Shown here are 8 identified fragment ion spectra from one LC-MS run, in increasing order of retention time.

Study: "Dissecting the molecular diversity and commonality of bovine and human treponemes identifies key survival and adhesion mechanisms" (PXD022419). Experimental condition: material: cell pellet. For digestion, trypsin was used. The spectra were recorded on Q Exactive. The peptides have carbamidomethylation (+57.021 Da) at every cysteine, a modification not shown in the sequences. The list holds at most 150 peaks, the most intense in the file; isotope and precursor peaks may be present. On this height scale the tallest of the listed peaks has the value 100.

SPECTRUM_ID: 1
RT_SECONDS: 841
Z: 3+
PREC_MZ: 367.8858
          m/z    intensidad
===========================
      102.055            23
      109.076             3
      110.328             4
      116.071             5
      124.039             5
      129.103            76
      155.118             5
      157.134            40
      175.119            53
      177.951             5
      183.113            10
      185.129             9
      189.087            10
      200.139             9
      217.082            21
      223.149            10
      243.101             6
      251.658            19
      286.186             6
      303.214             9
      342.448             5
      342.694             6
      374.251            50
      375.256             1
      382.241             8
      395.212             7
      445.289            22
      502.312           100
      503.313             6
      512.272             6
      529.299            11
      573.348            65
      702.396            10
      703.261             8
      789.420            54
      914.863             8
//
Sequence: KALSEAGAAKR
Probability: 0.99
Close rivals: none close
Matched peaks: [(102.055, "immonium E"), (157.134, "int AL-CO"), (175.119, "y_1"), (183.113, "b_2-NH3"), (185.129, "int AL"), (189.087, "int SE-CO"), (200.139, "b_2"), (217.082, "int SE"), (223.149, "y_4++"), (251.658, "y_5++"), (286.186, "y_2-NH3"), (303.214, "y_2"), (342.694, "y_7-H2O++"), (374.251, "y_3"), (375.256, "y_3 isotope"), (382.241, "b_4-H2O"), (395.212, "y_8++"), (445.289, "y_4"), (502.312, "y_5"), (503.313, "y_5 isotope"), (512.272, "b_5-NH3"), (529.299, "b_5"), (573.348, "y_6"), (702.396, "y_7"), (789.420, "y_8")]

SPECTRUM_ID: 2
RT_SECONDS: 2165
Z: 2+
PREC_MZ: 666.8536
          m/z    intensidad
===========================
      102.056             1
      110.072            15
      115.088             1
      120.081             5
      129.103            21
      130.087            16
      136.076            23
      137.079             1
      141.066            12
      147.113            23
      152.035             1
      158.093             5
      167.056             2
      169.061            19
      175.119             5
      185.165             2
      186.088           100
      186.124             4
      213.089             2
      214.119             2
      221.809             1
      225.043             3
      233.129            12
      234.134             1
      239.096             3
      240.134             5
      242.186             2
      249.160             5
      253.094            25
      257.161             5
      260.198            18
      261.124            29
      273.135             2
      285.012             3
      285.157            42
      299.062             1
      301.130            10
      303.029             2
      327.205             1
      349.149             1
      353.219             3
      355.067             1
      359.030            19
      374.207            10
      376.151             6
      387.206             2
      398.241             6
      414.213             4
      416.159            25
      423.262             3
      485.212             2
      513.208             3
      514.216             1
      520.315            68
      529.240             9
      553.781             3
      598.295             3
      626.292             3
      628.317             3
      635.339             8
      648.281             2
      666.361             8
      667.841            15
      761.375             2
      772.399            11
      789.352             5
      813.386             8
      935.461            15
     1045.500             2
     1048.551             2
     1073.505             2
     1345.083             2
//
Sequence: ANVIYHDPYIK
Probability: 0.99
Close rivals: none close
Matched peaks: [(110.072, "immonium H"), (129.103, "y_1-H2O"), (130.087, "y_1-NH3"), (136.076, "immonium Y"), (137.079, "immonium Y isotope"), (147.113, "y_1"), (158.093, "a_2"), (169.061, "b_2-NH3"), (186.088, "b_2"), (186.124, "int NV-CO"), (213.089, "int DP"), (214.119, "int NV"), (233.129, "int PY-CO"), (234.134, "int PY-CO isotope"), (242.186, "y_2-H2O"), (253.094, "int HD"), (257.161, "a_3"), (260.198, "y_2"), (261.124, "int PY"), (273.135, "int YH-CO"), (285.157, "b_3"), (301.130, "int YH"), (327.205, "int NVI"), (374.207, "int PYI"), (376.151, "int DPY"), (398.241, "b_4"), (414.213, "int IYH"), (416.159, "int YHD"), (423.262, "y_3"), (513.208, "int YHDP"), (520.315, "y_4"), (529.240, "int IYHD"), (635.339, "y_5"), (772.399, "y_6"), (813.386, "b_7"), (935.461, "y_7"), (1048.551, "y_8"), (1073.505, "b_9")]

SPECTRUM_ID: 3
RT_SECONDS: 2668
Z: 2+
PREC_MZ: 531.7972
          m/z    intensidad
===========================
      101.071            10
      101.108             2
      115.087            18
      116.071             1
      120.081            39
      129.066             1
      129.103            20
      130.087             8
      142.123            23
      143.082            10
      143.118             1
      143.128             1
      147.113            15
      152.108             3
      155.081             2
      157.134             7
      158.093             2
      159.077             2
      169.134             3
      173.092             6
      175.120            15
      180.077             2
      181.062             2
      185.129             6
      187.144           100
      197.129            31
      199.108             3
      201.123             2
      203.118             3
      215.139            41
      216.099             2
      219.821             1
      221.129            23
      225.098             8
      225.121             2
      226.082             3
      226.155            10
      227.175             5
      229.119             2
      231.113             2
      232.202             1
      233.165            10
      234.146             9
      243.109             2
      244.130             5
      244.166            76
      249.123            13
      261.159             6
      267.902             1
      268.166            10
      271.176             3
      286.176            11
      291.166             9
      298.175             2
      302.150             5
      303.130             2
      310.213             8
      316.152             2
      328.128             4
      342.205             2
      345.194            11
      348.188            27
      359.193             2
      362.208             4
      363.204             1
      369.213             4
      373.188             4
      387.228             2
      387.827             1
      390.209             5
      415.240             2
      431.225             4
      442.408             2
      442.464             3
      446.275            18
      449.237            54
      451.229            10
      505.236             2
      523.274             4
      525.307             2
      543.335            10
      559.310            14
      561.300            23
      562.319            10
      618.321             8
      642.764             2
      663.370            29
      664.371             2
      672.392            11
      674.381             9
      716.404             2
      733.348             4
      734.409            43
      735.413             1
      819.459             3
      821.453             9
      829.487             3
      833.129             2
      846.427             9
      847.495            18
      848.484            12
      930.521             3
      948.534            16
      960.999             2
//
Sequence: AATFILSDPK
Probability: 0.99
Close rivals: none close
Matched peaks: [(101.108, "immonium K"), (115.087, "a_2"), (120.081, "immonium F"), (129.103, "y_1-H2O"), (130.087, "y_1-NH3"), (143.082, "b_2"), (147.113, "y_1"), (226.155, "y_2-H2O"), (244.130, "b_3"), (244.166, "y_2"), (316.152, "int LSD"), (359.193, "y_3"), (362.208, "int TFI"), (373.188, "b_4-H2O"), (559.310, "y_5"), (672.392, "y_6"), (819.459, "y_7")]
Likely interfering peptide: ITLATITGGSK, charge 2, m/z 531.32; its peaks: b_2 215.139, y_2 234.146, y_3 291.166, y_4 348.188, y_5 449.237, y_6 562.319, y_7 663.370, y_8 734.409, y_9 847.495, y_10 948.534

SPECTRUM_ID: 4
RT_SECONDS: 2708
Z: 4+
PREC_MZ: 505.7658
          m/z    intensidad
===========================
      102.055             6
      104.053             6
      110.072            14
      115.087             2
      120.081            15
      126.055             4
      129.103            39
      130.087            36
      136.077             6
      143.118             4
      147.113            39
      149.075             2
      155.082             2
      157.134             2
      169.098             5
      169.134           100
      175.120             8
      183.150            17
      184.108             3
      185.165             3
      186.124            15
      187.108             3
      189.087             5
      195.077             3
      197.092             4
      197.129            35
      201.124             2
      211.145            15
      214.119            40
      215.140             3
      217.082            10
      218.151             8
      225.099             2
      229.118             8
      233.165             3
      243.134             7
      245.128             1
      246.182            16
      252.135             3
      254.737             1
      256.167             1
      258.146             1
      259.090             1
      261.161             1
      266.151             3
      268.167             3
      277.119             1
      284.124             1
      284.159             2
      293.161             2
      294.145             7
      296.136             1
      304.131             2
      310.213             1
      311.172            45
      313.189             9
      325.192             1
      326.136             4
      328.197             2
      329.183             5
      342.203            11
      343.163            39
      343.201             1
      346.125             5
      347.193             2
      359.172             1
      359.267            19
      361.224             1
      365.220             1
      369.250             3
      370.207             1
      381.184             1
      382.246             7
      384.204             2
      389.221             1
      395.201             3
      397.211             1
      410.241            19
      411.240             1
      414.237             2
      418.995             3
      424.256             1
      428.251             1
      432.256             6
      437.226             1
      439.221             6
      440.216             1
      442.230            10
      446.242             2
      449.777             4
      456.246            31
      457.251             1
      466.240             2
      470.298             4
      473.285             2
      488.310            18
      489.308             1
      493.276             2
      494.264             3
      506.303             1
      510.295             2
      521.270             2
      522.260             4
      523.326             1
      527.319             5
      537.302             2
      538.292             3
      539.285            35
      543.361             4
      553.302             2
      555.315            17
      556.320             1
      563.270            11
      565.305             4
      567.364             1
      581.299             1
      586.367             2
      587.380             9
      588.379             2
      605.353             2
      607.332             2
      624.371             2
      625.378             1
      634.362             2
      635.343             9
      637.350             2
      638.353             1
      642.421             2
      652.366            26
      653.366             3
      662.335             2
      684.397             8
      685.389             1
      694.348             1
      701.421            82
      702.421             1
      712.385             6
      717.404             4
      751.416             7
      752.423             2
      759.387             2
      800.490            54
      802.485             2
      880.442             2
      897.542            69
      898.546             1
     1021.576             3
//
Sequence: NPVSVAVSHAVEAPVSEEAK
Probability: 0.85
Close rivals: something else (prob. 0.15)
Matched peaks: [(102.055, "immonium E"), (110.072, "immonium H"), (129.103, "y_1-H2O"), (130.087, "y_1-NH3"), (147.113, "y_1"), (184.108, "a_2"), (195.077, "b_2-NH3"), (201.124, "y_2-NH3"), (218.151, "y_2"), (293.161, "b_3-H2O"), (294.145, "b_3-NH3"), (311.172, "b_3"), (329.183, "y_3-H2O"), (347.193, "y_3"), (446.242, "b_9++"), (563.270, "y_5"), (662.335, "y_6"), (759.387, "y_7")]
Likely interfering peptide: IPVNVELVK, charge 2, m/z 505.82; its peaks: b_2 211.145, y_2 246.182, b_3 310.213, y_3 359.267, b_4 424.256, y_4 488.310, b_5 523.326, y_5 587.380, b_6 652.366, y_6 701.421, y_7 800.490, y_8 897.542

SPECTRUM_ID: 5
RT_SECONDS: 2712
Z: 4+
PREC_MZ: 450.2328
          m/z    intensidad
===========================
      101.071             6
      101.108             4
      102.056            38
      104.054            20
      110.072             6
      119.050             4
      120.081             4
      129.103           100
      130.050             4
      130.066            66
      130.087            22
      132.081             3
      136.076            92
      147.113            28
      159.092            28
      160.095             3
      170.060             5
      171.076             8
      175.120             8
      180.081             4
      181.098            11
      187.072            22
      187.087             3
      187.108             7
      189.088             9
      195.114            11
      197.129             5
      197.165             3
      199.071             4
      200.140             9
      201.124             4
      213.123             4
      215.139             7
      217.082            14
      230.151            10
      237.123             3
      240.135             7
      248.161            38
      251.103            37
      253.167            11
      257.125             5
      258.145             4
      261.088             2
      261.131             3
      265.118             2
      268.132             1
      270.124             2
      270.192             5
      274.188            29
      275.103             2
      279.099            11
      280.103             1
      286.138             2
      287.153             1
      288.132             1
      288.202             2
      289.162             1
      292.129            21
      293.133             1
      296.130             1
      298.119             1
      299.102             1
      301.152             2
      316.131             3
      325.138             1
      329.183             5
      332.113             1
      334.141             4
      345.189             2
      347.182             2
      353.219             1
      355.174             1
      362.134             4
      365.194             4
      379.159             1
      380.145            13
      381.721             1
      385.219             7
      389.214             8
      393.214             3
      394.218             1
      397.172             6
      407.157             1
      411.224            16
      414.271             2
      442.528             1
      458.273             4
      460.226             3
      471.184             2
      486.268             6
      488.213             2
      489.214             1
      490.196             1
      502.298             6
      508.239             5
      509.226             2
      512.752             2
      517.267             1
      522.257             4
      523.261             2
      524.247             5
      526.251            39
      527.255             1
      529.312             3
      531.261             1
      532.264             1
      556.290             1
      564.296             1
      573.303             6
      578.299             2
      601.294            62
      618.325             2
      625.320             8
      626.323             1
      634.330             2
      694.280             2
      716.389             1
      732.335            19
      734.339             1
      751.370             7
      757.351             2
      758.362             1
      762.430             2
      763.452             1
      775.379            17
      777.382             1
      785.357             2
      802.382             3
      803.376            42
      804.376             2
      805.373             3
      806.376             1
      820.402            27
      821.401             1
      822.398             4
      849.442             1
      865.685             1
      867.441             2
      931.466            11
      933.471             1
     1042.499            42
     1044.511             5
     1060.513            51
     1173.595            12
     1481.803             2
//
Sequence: IRDTDMAKEIVDYTK
Probability: 0.99
Close rivals: none close
Matched peaks: [(101.108, "immonium K"), (102.056, "immonium E"), (104.054, "immonium M"), (129.103, "y_1-H2O"), (130.087, "y_1-NH3"), (136.076, "immonium Y"), (147.113, "y_1"), (189.088, "int DT-CO"), (199.071, "int DT-H2O"), (200.140, "int AK"), (217.082, "int DT"), (230.151, "y_2-H2O"), (237.123, "int YT-CO"), (240.135, "int KE-H2O"), (248.161, "y_2"), (251.103, "int DY-CO"), (253.167, "b_2-NH3"), (258.145, "int KE"), (265.118, "int YT"), (270.192, "b_2"), (279.099, "int DY"), (280.103, "int DY isotope"), (301.152, "b_5++"), (329.183, "int AKE"), (362.134, "int DYT-H2O"), (380.145, "int DYT"), (385.219, "b_3"), (393.214, "y_3-H2O"), (394.218, "y_3-H2O isotope"), (411.224, "y_3"), (458.273, "a_4"), (460.226, "int MAKE"), (486.268, "b_4"), (488.213, "int RDTD"), (489.214, "int RDTD isotope"), (508.239, "y_4-H2O"), (509.226, "y_4-NH3"), (526.251, "y_4"), (527.255, "y_4 isotope"), (573.303, "a_5"), (578.299, "b_10-H2O++"), (601.294, "b_5"), (625.320, "y_5"), (626.323, "y_5 isotope"), (732.335, "b_6"), (775.379, "a_7"), (785.357, "b_7-H2O"), (803.376, "b_7"), (804.376, "b_7 isotope"), (849.442, "y_7-H2O"), (867.441, "y_7"), (931.466, "b_8"), (1042.499, "b_9-H2O"), (1060.513, "b_9"), (1173.595, "b_10")]

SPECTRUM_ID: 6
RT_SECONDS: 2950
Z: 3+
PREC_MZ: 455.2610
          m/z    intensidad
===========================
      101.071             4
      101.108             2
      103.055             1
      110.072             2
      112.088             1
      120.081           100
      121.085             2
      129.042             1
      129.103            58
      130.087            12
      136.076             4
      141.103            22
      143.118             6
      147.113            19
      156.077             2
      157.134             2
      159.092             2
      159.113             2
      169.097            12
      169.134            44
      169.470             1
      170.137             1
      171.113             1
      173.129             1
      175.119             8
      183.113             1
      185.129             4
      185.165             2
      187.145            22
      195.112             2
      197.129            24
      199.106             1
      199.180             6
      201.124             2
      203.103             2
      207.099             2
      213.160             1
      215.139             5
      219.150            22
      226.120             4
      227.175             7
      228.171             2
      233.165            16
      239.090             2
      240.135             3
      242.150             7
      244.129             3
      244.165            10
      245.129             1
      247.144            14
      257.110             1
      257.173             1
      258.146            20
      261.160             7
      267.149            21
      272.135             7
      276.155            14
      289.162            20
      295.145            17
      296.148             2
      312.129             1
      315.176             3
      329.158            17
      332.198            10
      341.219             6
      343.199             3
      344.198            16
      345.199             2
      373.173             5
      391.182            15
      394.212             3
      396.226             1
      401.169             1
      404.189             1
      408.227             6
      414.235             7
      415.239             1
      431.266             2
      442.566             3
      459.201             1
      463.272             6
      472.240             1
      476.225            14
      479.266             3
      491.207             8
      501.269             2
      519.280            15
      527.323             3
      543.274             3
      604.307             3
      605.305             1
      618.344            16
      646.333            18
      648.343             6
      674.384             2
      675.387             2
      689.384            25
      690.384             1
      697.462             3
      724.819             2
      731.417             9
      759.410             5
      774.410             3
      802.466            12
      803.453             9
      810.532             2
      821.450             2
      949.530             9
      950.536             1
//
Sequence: APVFFIAVKDEK
Probability: 0.99
Close rivals: none close
Matched peaks: [(101.108, "immonium K"), (120.081, "immonium F"), (121.085, "immonium F isotope"), (129.103, "y_1-H2O"), (130.087, "y_1-NH3"), (141.103, "a_2"), (147.113, "y_1"), (169.097, "b_2"), (258.146, "y_2-H2O"), (276.155, "y_2"), (332.198, "int FIA"), (343.199, "int VKD"), (344.198, "int PVF"), (345.199, "int PVF isotope"), (373.173, "y_3-H2O"), (391.182, "y_3"), (394.212, "int VFF"), (408.227, "int FFI"), (414.235, "int AVKD"), (415.239, "int AVKD isotope"), (431.266, "int FIAV"), (472.240, "int VKDE"), (479.266, "int FFIA"), (501.269, "y_4-H2O"), (519.280, "y_4"), (618.344, "y_5"), (675.387, "int PVFFIA"), (689.384, "y_6"), (690.384, "y_6 isotope"), (802.466, "y_7"), (949.530, "y_8"), (950.536, "y_8 isotope")]

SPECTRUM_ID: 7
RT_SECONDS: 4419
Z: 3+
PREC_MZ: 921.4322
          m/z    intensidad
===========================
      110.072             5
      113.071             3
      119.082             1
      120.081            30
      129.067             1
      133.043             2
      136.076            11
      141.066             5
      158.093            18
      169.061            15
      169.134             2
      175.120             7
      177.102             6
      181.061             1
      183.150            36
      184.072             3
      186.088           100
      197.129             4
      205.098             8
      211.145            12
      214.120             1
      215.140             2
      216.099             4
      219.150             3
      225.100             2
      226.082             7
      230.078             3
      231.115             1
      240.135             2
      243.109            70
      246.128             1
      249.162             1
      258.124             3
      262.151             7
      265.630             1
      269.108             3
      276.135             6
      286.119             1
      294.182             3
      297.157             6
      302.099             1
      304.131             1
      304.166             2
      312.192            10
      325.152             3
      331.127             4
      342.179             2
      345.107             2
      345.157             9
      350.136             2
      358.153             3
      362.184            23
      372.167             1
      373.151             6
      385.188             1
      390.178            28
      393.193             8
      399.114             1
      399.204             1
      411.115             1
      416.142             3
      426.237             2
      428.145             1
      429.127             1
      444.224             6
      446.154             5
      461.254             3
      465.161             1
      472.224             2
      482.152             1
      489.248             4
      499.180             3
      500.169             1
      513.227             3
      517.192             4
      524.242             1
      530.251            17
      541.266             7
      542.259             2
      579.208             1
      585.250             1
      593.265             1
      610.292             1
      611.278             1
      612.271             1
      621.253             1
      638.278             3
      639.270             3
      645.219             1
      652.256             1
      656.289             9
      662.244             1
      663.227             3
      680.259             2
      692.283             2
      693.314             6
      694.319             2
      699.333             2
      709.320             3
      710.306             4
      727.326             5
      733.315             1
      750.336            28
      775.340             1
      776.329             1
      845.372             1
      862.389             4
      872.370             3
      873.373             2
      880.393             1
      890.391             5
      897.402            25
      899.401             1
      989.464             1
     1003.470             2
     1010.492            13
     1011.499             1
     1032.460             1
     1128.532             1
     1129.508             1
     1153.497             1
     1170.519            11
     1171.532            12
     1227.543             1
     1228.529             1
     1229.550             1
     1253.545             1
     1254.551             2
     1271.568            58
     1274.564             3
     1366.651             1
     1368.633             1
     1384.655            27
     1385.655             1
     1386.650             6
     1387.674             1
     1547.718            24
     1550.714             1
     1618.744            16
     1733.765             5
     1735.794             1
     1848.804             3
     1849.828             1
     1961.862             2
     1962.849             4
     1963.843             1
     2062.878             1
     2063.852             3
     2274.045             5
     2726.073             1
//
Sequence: NAGFVPITNDDAYITCLFGYHMSR
Probability: 0.99
Close rivals: none close
Matched peaks: [(110.072, "immonium H"), (120.081, "immonium F"), (129.067, "int AG"), (133.043, "immonium C(cam)"), (136.076, "immonium Y"), (158.093, "a_2"), (169.061, "b_2-NH3"), (169.134, "int VP-CO"), (175.120, "y_1"), (177.102, "int GF-CO"), (183.150, "int PI-CO"), (186.088, "b_2"), (197.129, "int VP"), (205.098, "int GF"), (211.145, "int PI"), (215.140, "int IT"), (216.099, "int TN"), (225.100, "b_3-H2O"), (226.082, "b_3-NH3"), (230.078, "int ND"), (243.109, "b_3"), (262.151, "y_2"), (265.630, "y_4++"), (269.108, "int HM"), (276.135, "int AGF"), (294.182, "int PIT-H2O"), (302.099, "int DDA"), (304.166, "int GFV"), (312.192, "int PIT"), (331.127, "int TND"), (345.107, "int NDD"), (350.136, "int DAY"), (358.153, "int GYH"), (362.184, "a_4"), (372.167, "b_4-H2O"), (373.151, "b_4-NH3"), (390.178, "b_4"), (393.193, "y_3"), (416.142, "int NDDA"), (426.237, "int PITN"), (446.154, "int TNDD"), (461.254, "a_5"), (465.161, "int DDAY"), (472.224, "b_5-NH3"), (489.248, "b_5"), (513.227, "y_4-NH3"), (530.251, "y_4"), (541.266, "int PITND"), (656.289, "int PITNDD"), (693.314, "y_5"), (694.319, "y_5 isotope"), (733.315, "y_6-NH3"), (750.336, "y_6"), (897.402, "y_7"), (1010.492, "y_8"), (1011.499, "y_8 isotope"), (1032.460, "y_17++"), (1153.497, "y_9-NH3"), (1170.519, "y_9"), (1171.532, "y_9 isotope"), (1253.545, "y_10-H2O"), (1254.551, "y_10-NH3"), (1271.568, "y_10"), (1366.651, "y_11-H2O"), (1384.655, "y_11"), (1385.655, "y_11 isotope"), (1547.718, "y_12"), (1618.744, "y_13"), (1733.765, "y_14"), (1848.804, "y_15"), (1962.849, "y_16"), (1963.843, "y_16 isotope"), (2274.045, "y_19")]

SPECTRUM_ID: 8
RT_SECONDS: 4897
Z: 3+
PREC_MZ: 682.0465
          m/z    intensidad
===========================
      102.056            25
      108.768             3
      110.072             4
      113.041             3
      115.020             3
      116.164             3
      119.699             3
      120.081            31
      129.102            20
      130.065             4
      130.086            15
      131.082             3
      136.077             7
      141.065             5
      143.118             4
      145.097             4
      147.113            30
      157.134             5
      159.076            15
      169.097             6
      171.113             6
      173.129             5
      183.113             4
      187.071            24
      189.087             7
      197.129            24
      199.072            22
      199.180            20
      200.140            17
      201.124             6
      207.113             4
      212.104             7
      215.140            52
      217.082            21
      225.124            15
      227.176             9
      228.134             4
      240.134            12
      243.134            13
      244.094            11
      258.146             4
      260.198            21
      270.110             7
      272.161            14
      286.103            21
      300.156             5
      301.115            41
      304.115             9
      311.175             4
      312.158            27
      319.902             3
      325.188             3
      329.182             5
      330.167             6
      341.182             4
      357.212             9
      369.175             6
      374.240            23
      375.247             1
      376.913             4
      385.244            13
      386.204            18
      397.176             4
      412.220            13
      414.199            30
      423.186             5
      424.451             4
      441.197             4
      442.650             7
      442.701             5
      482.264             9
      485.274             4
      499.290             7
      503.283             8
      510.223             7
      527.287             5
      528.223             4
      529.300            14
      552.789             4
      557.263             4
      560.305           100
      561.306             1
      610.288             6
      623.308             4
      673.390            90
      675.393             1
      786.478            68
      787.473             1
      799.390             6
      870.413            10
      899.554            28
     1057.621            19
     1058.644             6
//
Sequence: ELSESLGTAVSAILLGENIK
Probability: 0.99
Close rivals: none close
Matched peaks: [(102.056, "a_1"), (129.102, "y_1-H2O"), (130.086, "y_1-NH3"), (131.082, "int GT-CO"), (141.065, "int GT-H2O"), (143.118, "int LG-CO"), (147.113, "y_1"), (159.076, "int GT"), (171.113, "int LG"), (173.129, "int LS-CO"), (183.113, "int LS-H2O"), (187.071, "int GE"), (189.087, "int SE-CO"), (199.072, "int SE-H2O"), (199.180, "int IL-CO"), (200.140, "int NI-CO"), (201.124, "int LS"), (215.140, "a_2"), (217.082, "int SE"), (225.124, "b_2-H2O"), (227.176, "int IL"), (228.134, "int NI"), (240.134, "int SLG-H2O"), (243.134, "b_2"), (244.094, "int EN"), (258.146, "int SLG"), (260.198, "y_2"), (272.161, "int LGT"), (286.103, "int SES-H2O"), (300.156, "int LGE"), (301.115, "int GEN"), (304.115, "int SES"), (312.158, "b_3-H2O"), (329.182, "int GTAV"), (330.167, "b_3"), (357.212, "y_3-NH3"), (374.240, "y_3"), (375.247, "y_3 isotope"), (385.244, "int SAIL"), (414.199, "int LGEN"), (441.197, "b_4-H2O"), (485.274, "y_4-H2O"), (503.283, "y_4"), (560.305, "y_5"), (561.306, "y_5 isotope"), (673.390, "y_6"), (786.478, "y_7"), (799.390, "b_8-H2O"), (899.554, "y_8"), (1057.621, "y_10")]